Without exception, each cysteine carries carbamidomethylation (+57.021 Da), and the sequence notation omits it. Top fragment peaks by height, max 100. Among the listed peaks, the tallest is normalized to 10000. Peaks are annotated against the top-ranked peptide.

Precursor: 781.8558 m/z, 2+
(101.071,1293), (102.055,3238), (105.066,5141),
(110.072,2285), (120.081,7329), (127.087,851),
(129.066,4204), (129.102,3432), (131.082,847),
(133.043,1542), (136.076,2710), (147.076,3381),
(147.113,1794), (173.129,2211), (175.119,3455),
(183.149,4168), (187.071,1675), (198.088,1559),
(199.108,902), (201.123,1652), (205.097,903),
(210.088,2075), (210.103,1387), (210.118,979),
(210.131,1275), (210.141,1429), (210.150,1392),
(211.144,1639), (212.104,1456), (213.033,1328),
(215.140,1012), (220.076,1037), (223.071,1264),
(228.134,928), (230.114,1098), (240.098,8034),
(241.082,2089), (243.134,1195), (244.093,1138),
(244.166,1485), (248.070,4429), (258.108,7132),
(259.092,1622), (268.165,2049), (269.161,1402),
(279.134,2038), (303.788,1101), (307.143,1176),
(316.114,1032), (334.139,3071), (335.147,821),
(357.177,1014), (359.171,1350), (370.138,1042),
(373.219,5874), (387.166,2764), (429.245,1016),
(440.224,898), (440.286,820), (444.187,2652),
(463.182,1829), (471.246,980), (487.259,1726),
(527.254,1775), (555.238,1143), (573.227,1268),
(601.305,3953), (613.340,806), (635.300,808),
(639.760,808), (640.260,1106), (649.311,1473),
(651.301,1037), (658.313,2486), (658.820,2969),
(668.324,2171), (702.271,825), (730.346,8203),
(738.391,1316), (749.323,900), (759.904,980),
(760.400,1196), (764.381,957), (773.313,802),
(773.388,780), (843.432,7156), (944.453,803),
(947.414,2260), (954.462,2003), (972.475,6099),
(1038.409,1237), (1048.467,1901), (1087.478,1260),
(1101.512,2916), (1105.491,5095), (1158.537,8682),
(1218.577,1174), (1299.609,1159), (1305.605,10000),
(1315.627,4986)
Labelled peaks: 175.119 [y1+], 373.219 [y3+], 487.259 [y4+], 601.305 [y5+], 730.346 [y6+], 843.432 [y7+], 972.475 [y8+], 1101.512 [y9+], 1158.537 [y10+], 1305.605 [y11+], 258.108 [b2+], 954.462 [y8-H2O+], 240.098 [b2-H2O+], 241.082 [b2-NH3+], 387.166 [b3-H2O+], 444.187 [b4-H2O+], 573.227 [b5-H2O+], 702.271 [b6-H2O+], 102.055 [a1+], 230.114 [a2+], 187.071 [GE internal], 199.108 [PT internal], 205.097 [FG internal], 212.104 [NP internal], 215.140 [EL-CO internal], 243.134 [EL internal], 244.093 [EN internal], 259.092 [EE internal], 316.114 [GEE internal], 334.139 [FGE internal], 357.177 [LEN internal], 463.182 [FGEE internal], 101.071 [imm(Q)], 120.081 [imm(F)]
First choice: EQFGEELENNPTR, 99%
Modified residues: none
Chemical formula: C65H99N19O26
Matched intensity: 50%
Protein: Uncharacterized protein LOC116294664 isoform X1 (LOC116294664, A0A6P8HZX9)
Residues: 446-458
Neutral mass: 1561.697 Da

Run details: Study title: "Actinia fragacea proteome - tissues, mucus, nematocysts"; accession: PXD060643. The origin of the sample is Actinia fragacea. Sample conditions: extract: SDT buffer protein extract, trypsin digest. Proteins were cut into peptides with trypsin. Instrument: Q Exactive HF (fragmentation by HCD).